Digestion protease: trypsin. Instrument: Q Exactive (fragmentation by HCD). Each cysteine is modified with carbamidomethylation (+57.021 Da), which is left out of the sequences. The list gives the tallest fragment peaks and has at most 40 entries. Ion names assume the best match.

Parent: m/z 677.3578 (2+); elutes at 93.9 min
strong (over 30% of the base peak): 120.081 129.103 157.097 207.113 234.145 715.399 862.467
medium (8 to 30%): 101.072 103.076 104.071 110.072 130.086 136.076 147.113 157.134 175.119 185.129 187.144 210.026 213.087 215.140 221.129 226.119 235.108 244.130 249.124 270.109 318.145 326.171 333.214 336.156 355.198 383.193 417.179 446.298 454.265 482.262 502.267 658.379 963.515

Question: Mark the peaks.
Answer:
m/z 120.081: imm(F)
m/z 129.103: a2
m/z 130.086: y1-NH3
m/z 147.113: y1
m/z 157.097: b2
m/z 207.113: int SF-CO
m/z 213.087: int PD
m/z 221.129: int FT-CO
m/z 226.119: b3-H2O
m/z 234.145: y2
m/z 235.108: int SF
m/z 244.130: b3
m/z 249.124: int FT
m/z 270.109: int GPD
m/z 318.145: int SFT-H2O
m/z 326.171: int PDI
m/z 333.214: y3
m/z 336.156: int SFT
m/z 383.193: int GPDI
m/z 417.179: int FGPD
m/z 446.298: y4
m/z 482.262: y9++
m/z 658.379: y6
m/z 715.399: y7
m/z 862.467: y8
m/z 963.515: y9

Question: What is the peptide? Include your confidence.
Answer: GVSFTFGPDIVSK 0.99

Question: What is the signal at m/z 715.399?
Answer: The m/z 715.399 peak is y7, meaning the last 7 residues (GPDIVSK), charge 1+.

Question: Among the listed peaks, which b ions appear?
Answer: b2 and b3.

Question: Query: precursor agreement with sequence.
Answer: theoretical_mz=677.3561; error=+2.5 ppm.

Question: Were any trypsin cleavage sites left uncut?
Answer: None present.